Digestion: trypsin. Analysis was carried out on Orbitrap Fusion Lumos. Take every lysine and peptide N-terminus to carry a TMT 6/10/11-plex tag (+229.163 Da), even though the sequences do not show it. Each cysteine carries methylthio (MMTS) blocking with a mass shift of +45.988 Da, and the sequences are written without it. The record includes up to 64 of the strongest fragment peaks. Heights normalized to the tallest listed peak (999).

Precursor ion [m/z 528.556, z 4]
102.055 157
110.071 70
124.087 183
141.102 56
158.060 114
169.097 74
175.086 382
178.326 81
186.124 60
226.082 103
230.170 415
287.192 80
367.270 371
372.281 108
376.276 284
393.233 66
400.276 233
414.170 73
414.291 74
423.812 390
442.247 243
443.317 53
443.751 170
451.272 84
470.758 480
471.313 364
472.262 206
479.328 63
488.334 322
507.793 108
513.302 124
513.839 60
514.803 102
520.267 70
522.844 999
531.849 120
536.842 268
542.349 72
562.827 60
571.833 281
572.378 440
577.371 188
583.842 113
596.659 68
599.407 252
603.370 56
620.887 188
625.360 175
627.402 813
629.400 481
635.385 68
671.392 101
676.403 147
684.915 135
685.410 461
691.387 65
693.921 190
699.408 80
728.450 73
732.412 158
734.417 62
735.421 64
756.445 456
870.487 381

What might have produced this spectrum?
GLAGVENVS(ph)ELKK (confident, 99%)

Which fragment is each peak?
522.844 is y(5)-98(2+); 627.402 is b(5); 629.400 is y(7)-98(2+); 756.445 is b(6); 572.378 is y(6)-98(2+); 230.170 is whole tag; 423.812 is y(3)(2+); 870.487 is b(7); 367.270 is y(2)(2+); 471.313 is b(3); 488.334 is y(4)(2+); 376.276 is y(1); 571.833 is y(5)(2+); 599.407 is a(5); 400.276 is b(2); 693.921 is y(8)-98(2+); 102.055 is imm E; 372.281 is a(2); 287.192 is b(1); 728.450 is a(6); 479.328 is y(4)-18(2+); 562.827 is y(5)-18(2+); 443.317 is a(3)

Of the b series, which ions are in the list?
b1, b2, b3, b5, b6 and b7.

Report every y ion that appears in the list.
y1, y2, y3, y4 and y5.

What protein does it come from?
Glycogen phosphorylase, muscle form (Pygm, Q9WUB3), residues 18 to 30.